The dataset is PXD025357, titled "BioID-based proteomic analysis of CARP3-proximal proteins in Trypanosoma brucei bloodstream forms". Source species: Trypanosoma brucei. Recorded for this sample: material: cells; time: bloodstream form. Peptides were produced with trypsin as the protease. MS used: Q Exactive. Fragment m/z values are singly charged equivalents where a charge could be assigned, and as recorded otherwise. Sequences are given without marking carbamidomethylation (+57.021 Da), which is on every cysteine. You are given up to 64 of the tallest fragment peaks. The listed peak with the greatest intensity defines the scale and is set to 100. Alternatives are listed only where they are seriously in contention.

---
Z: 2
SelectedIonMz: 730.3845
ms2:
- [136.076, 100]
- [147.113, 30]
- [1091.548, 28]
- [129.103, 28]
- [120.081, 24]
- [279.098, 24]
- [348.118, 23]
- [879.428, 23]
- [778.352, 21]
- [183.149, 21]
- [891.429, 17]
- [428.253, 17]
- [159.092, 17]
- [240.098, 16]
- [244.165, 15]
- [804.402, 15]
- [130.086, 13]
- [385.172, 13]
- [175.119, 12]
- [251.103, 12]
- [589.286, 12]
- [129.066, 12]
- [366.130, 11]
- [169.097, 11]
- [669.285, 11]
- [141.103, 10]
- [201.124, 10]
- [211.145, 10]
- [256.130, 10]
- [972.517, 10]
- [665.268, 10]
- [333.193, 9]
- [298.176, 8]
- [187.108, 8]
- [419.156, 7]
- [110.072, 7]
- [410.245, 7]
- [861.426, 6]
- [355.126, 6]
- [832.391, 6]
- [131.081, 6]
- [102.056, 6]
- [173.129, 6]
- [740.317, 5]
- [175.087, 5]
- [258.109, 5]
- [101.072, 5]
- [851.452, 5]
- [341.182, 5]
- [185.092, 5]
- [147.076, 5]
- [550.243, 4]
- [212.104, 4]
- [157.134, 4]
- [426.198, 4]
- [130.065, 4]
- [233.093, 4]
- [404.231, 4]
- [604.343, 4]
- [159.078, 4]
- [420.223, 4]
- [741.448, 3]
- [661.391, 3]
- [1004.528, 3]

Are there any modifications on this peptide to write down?
No reportable modification.

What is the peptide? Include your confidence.
SAPISLIIDNTCR (prob. 99%)

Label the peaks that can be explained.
{"y9": 1091.548, "y6": 778.352, "y7": 891.429, "y1": 175.119, "b3": 256.130, "y5": 665.268, "a2": 131.081, "y4": 550.243, "b2": 159.078, "y8": 1004.528}

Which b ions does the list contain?
b2 and b3.

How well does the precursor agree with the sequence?
We calculate m/z 730.3823, so the error is +3.0 ppm.

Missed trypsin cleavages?
It has none.